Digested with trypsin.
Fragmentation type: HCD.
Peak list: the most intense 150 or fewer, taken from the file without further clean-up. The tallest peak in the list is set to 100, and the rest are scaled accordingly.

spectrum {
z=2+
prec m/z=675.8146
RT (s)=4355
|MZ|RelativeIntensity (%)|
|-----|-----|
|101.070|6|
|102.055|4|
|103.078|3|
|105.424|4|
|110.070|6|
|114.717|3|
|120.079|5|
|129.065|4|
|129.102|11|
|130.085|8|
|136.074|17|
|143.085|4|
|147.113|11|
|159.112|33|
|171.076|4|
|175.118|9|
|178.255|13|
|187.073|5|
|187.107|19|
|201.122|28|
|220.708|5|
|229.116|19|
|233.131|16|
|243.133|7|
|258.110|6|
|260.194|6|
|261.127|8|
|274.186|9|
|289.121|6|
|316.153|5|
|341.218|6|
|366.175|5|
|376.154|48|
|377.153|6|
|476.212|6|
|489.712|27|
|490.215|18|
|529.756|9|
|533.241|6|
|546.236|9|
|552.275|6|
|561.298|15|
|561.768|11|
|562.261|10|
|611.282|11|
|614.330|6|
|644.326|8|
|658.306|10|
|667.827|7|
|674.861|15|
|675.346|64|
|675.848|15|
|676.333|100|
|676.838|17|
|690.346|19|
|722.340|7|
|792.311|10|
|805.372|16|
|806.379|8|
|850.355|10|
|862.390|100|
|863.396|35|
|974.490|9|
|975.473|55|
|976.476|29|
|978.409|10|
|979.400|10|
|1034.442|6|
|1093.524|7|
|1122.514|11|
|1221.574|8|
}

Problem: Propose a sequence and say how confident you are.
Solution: DIM[Oxidation]IGDEASEVR
Confidence: 99%

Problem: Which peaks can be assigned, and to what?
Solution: 102.055 = immonium E, 175.118 = y(1), 201.122 = a(2), 229.116 = b(2), 233.131 = internal IM[Oxidation]-CO, 261.127 = internal IM[Oxidation], 274.186 = y(2), 316.153 = internal SEV, 376.154 = b(3), 529.756 = y(10)-CH4SO²⁺, 561.298 = y(5), 561.768 = y(10)²⁺, 690.346 = y(6), 805.372 = y(7), 806.379 = y(7) isotope, 862.390 = y(8), 863.396 = y(8) isotope, 975.473 = y(9), 976.476 = y(9) isotope, 1122.514 = y(10)

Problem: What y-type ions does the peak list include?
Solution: y1, y2, y5, y6, y7, y8, y9 and y10.